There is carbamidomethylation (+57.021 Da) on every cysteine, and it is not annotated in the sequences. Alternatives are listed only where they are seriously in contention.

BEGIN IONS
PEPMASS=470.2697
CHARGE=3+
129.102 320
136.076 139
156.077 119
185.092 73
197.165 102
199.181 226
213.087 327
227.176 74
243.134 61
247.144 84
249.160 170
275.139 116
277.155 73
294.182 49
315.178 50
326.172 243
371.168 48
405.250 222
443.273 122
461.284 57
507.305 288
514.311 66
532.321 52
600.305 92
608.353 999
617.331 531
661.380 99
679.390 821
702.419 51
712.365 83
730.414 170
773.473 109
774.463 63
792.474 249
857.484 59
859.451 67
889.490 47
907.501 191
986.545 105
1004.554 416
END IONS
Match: KYLPDLATGRKF
P(correct): 0.99
Chemical formula: C66H105N17O17; Error: -0.1 ppm; Explained intensity: 77%; Cleavages seen: 7 of 11; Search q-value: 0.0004; Protein: Very long-chain specific acyl-CoA dehydrogenase, mitochondrial (acdh-12, Q19057); Organism: Caenorhabditis elegans; Observed mass: 1407.787 Da; Peptide ends: one end was not made by the enzyme; Order not fixed by the main ion series: K1-L3, G9-R10, K11-F12
Assignments: y2 = 294.182, y4 = 507.305, y5 = 608.353, y6 = 679.390, y7 = 792.474, y8 = 907.501, y9 = 1004.554, b3 = 405.250, b5 = 617.331, b6 = 730.414, y2-17 = 277.155, y6-18 = 661.380, y7-18 = 774.463, y8-18 = 889.490, y9-18 = 986.545, b2-17 = 275.139, b5-17 = 600.305, a6 = 702.419, internal PD-28 = 185.092, internal PD = 213.087, internal TGR = 315.178, internal LPD = 326.172, internal TGRK = 443.273, imm. Y = 136.076

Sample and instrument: Biological source: Caenorhabditis elegans. Sample conditions: strain: syp-4::ha(ie29); gfp::cosa-1(meIs8); genotype: HA-tagged SYP-4, GFP-tagged COSA-1; material: meiotic nuclei from germline; time: young adult (48 hours after L1); medium: peptone-enriched nematode growth medium with E. coli OP50; treatment: bait: anti-HA antibody (SYP-4::HA); extract: anti-HA immunoprecipitation, in-gel digestion. Peptides were produced with chymotrypsin as the protease.